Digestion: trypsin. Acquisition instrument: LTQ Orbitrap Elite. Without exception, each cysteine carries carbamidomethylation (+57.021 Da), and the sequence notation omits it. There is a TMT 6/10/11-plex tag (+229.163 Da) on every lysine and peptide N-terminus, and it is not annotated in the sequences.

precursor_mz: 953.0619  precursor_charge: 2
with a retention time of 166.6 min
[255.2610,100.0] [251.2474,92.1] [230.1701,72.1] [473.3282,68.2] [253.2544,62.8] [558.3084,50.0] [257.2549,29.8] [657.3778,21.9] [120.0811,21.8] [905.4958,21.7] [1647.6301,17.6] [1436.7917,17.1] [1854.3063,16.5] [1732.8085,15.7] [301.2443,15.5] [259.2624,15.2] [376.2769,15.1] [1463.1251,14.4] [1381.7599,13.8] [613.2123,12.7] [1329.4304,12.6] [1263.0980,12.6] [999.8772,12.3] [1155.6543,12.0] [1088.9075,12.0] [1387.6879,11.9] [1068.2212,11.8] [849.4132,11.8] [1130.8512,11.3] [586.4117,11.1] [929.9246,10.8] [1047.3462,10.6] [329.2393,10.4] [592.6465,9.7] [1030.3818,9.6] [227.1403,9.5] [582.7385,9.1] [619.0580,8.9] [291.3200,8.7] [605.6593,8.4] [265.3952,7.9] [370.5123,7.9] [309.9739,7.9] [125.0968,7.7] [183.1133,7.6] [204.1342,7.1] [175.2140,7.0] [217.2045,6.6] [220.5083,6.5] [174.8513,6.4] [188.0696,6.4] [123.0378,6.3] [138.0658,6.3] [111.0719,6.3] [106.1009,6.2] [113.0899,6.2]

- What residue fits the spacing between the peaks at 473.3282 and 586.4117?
  For a gap of 113.0835, the match is leucine or isoleucine (L/I), with residue mass 113.0841.

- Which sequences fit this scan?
  - VNDVFTVSIDLPK: 99%

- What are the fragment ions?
  376.2769 -> y1; 473.3282 -> y2; 586.4117 -> y3; 329.2393 -> b1; 558.3084 -> b3; 657.3778 -> b4; 905.4958 -> b6; 301.2443 -> a1; 120.0811 -> immonium F; 230.1701 -> intact tag

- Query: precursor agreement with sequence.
  From the calculated m/z, 953.0585, an error of +3.6 ppm follows.

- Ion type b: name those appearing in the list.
  b1, b3, b4 and b6.